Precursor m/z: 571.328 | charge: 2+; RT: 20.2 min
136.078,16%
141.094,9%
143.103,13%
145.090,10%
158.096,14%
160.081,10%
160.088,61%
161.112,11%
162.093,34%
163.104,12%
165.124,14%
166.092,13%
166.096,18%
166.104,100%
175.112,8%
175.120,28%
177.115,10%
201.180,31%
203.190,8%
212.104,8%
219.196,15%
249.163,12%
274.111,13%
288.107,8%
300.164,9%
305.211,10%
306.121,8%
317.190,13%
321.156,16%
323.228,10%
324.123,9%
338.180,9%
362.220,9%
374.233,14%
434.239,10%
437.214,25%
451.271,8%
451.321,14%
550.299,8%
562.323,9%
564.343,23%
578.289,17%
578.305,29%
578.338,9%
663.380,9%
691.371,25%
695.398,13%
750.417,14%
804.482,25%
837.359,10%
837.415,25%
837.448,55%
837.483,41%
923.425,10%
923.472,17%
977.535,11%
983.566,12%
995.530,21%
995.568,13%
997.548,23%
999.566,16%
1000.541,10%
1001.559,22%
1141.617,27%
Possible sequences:
- (+304.21)-SGEILYR (confident)
Modifications: an iTRAQ 8-plex tag on the N-terminus
Chemical formula: C44[13C]7H84N13[15N]O15
Monoisotopic mass: 1140.6446 Da
Organism: Felis catus
Assigned peaks:
136.078,16% <imm. Y>
141.094,9% <unassigned>
143.103,13% <unassigned>
145.090,10% <unassigned>
158.096,14% <unassigned>
160.081,10% <unassigned>
160.088,61% <unassigned>
161.112,11% <unassigned>
162.093,34% <unassigned>
163.104,12% <unassigned>
165.124,14% <unassigned>
166.092,13% <unassigned>
166.096,18% <unassigned>
166.104,100% <unassigned>
175.112,8% <unassigned>
175.120,28% <y(1)>
177.115,10% <unassigned>
201.180,31% <unassigned>
203.190,8% <unassigned>
212.104,8% <unassigned>
219.196,15% <unassigned>
249.163,12% <unassigned>
274.111,13% <unassigned>
288.107,8% <unassigned>
300.164,9% <unassigned>
305.211,10% <whole tag>
306.121,8% <unassigned>
317.190,13% <unassigned>
321.156,16% <y(2)-17>
323.228,10% <unassigned>
324.123,9% <unassigned>
338.180,9% <y(2)>
362.220,9% <unassigned>
374.233,14% <unassigned>
434.239,10% <y(3)-17>
437.214,25% <unassigned>
451.271,8% <y(3)>
451.321,14% <unassigned>
550.299,8% <unassigned>
562.323,9% <parent-18(2+)>
564.343,23% <y(4)>
578.289,17% <unassigned>
578.305,29% <b(3)>
578.338,9% <unassigned>
663.380,9% <unassigned>
691.371,25% <unassigned>
695.398,13% <unassigned>
750.417,14% <y(6)>
804.482,25% <b(5)>
837.359,10% <unassigned>
837.415,25% <unassigned>
837.448,55% <unassigned>
837.483,41% <unassigned>
923.425,10% <unassigned>
923.472,17% <unassigned>
977.535,11% <unassigned>
983.566,12% <unassigned>
995.530,21% <unassigned>
995.568,13% <unassigned>
997.548,23% <unassigned>
999.566,16% <unassigned>
1000.541,10% <unassigned>
1001.559,22% <unassigned>
1141.617,27% <unassigned>

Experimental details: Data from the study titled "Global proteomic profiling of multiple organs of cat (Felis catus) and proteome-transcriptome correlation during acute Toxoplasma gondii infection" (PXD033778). The biological material was derived from Felis catus. Sample details: time: 7 days post-infection. Enzyme: trypsin. The experiment used TripleTOF 5600 as its mass spectrometer.